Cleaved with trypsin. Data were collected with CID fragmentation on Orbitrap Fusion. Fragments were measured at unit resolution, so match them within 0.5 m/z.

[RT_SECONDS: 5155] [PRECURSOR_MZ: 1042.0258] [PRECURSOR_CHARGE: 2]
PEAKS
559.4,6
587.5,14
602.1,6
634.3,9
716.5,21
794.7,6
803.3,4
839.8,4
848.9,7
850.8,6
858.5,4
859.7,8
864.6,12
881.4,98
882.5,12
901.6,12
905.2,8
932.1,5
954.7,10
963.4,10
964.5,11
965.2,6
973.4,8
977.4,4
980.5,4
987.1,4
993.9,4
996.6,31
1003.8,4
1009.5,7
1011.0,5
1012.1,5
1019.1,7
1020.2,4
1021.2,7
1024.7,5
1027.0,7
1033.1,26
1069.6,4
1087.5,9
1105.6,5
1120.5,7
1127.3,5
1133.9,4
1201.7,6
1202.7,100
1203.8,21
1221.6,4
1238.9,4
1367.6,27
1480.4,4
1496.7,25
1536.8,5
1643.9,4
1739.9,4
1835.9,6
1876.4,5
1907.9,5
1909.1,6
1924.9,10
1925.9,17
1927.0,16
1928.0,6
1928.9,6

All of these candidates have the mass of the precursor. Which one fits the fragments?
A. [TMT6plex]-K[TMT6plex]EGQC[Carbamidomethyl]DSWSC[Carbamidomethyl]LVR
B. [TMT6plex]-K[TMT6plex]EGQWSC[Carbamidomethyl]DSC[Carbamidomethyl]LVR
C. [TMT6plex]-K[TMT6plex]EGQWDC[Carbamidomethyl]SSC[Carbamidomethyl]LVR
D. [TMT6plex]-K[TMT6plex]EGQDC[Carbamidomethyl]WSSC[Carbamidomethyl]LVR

C = [TMT6plex]-K[TMT6plex]EGQWDC[Carbamidomethyl]SSC[Carbamidomethyl]LVR. Matches (b and y ions) = 11 for A, 13 for B, 16 for C and 11 for D.

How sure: 99%
Interpreted peaks: y5 634.3 | y7 +C[Carbamidomethyl]S 881.4 | y8 +D 996.6 | y11 +GQW 1367.6 | y12 +E 1496.7 | b1 +[TMT6plex]-K[TMT6plex] 587.5 | b2 +E 716.5 | b4 +GQ 901.6 | b5 +W 1087.5 | b6 +D 1202.7 | b9 +C[Carbamidomethyl]SS 1536.8 | b10²⁺ +C[Carbamidomethyl] 848.9 | b5-H2O 1069.6 | a1 559.4 | precursor-H2O²⁺ 1033.1 | y7 M+1 882.5 | b6 M+1 1203.8